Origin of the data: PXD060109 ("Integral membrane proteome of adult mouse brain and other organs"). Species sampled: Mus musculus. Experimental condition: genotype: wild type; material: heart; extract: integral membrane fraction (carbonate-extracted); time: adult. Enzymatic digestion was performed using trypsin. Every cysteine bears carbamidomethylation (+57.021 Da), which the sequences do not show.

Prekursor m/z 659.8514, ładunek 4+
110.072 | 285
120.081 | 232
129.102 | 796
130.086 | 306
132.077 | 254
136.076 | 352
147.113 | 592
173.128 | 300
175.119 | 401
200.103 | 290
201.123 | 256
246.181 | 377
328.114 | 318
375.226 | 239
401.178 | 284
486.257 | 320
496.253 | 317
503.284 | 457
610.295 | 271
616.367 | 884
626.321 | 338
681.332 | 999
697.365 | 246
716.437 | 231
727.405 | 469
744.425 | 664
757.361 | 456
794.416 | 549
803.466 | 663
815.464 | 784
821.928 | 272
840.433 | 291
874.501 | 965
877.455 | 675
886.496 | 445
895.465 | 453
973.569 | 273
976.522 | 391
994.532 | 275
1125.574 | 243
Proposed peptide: SVTHANALTVMGKASGPGAAAQIQEVK
Chance of being right: 0.99
Runners-up: none in contention
Modifications: none
Chemical formula: C112H190N34O37S
Theoretical neutral mass: 2635.3752 Da
Explained intensity: 71%
Organism: Mus musculus
Observed mass: 2635.376 Da
Order taken from the database: S1-A5, G12-G18
Labelled peaks:
m/z 110.072: Imm-H
m/z 129.102: y1-18
m/z 130.086: y1-17
m/z 147.113: y1
m/z 173.128: internal VT-28
m/z 200.103: internal AQ
m/z 201.123: internal VT
m/z 246.181: y2
m/z 375.226: y3
m/z 486.257: y4-17
m/z 496.253: b5
m/z 503.284: y4
m/z 610.295: b6
m/z 616.367: y5
m/z 681.332: b7
m/z 727.405: y6-17
m/z 744.425: y6
m/z 794.416: b8
m/z 815.464: y7
m/z 821.928: y17(2+)
m/z 840.433: b18(2+)
m/z 877.455: b9-18
m/z 886.496: y8
m/z 895.465: b9
m/z 976.522: b10-18
m/z 994.532: b10
m/z 1125.574: b11